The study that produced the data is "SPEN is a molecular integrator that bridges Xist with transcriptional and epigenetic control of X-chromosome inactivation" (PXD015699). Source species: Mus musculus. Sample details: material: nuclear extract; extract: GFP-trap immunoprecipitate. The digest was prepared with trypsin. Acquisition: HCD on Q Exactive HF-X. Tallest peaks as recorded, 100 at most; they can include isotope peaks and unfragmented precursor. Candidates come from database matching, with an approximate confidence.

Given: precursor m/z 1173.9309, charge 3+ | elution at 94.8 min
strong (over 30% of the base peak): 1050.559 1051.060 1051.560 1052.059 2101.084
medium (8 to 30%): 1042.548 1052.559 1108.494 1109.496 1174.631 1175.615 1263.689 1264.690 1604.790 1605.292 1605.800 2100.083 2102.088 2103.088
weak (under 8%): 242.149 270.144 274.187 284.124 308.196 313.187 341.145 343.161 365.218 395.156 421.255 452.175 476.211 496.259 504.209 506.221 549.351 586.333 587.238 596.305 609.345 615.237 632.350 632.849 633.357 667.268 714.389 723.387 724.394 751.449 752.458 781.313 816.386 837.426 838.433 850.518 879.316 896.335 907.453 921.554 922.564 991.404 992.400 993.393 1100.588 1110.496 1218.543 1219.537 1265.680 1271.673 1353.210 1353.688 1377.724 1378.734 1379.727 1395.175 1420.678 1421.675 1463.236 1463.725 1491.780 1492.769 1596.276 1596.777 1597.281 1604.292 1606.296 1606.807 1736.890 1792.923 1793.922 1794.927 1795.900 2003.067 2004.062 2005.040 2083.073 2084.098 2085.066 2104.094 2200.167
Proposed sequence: AIQPDAGYYNDLVPPIGMLNNPMNAVTTKFVR
Estimated probability: 90%
Chemical formula: C158H247N41O46S2
Precursor error: +0.5 ppm
Intensity explained: 54%
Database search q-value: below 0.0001
From protein: pre-mRNA 3' end processing protein WDR33 (Wdr33, Q8K4P0)
Order not shown by the fragments: A1-Q3, P4-A6, G7-Y8, Y9-V13, P15-I16, G17-L19, P22-N24, V31-R32
Peaks accounted for:
y2+	274.187
y3+	421.255
y4+	549.351
y6+	751.449
y7+	850.518
y8+	921.554
y11+	1263.689
y11++	632.350
y12+	1377.724
y13+	1491.780
y16+	1792.923
y18+	2003.067
y19++	1050.559
y29++	1604.292
b3+	313.187
b6+	596.305
b8+	816.386
b13+	1420.678
y19-NH3+	2083.073
int PDA	284.124
int PPI	308.196
int QPD	341.145
int NDL	343.161
int PPIG	365.218
int PPIGM	496.259
int PDAGY	504.209
int YNDL	506.221
int PPIGML	609.345
int PDAGYY	667.268
y11++ M+1	632.849
y6+ M+1	752.458
y8+ M+1	922.564
y19++ M+1	1051.060
y19++ M+2	1051.560
y19++ M+3	1052.059
y11+ M+1	1264.690
y12+ M+1	1378.734
y12+ M+2	1379.727
b13+ M+1	1421.675
y16+ M+1	1793.922
y16+ M+2	1794.927
y18+ M+1	2004.062